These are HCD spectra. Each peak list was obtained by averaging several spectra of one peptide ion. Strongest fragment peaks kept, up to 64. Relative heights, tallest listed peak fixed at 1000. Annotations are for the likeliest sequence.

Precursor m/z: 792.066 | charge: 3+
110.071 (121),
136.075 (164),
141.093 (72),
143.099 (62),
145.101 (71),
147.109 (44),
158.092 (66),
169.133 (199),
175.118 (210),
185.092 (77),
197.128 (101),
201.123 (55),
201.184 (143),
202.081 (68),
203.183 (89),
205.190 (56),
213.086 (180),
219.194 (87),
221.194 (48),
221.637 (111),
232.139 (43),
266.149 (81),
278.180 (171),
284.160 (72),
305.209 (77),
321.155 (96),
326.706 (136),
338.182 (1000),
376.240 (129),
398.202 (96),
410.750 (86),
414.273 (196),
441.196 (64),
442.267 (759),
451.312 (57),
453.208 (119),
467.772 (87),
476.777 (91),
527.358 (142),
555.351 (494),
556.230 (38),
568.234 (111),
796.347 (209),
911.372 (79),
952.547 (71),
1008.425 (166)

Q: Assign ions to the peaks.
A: 175.118 = y1 +R; 338.182 = y2 +Y; 453.208 = y3 +D; 568.234 = y4 +D; 796.347 = y6 +LD; 911.372 = y7 +D; 1008.425 = y8 +P; 442.267 = b1 +[+304.2054]-H; 221.637 = b1++; 555.351 = b2 +L; 278.180 = b2++; 326.706 = b3++ +P; 376.240 = b4++ +V; 952.547 = b6 +SN; 476.777 = b6++; 158.092 = y1-NH3; 321.155 = y2-NH3; 410.750 = b5-H2O++; 467.772 = b6-H2O++; 414.273 = a1; 527.358 = a2; 169.133 = internal-PV-CO; 185.092 = internal-PD-CO; 197.128 = internal-PV; 201.123 = internal-IS; 202.081 = internal-SN; 213.086 = internal-PD; 266.149 = internal-PVS-H2O; 284.160 = internal-PVS; 398.202 = internal-PVSN; 441.196 = internal-PDLD; 556.230 = internal-PDLDD; 110.071 = imm H; 136.075 = imm Y; 305.209 = whole tag

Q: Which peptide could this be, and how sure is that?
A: [+304.2054]-HLPVSNISDVPDLDDDYR
Chance of being right: 99%

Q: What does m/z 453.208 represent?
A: m/z 453.208 is assigned as y3, that is, the last 3 residues (DYR), charge 1+.

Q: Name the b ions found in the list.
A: b1, b2, b3, b4 and b6.

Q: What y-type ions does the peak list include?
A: y1, y2, y3, y4, y6, y7 and y8.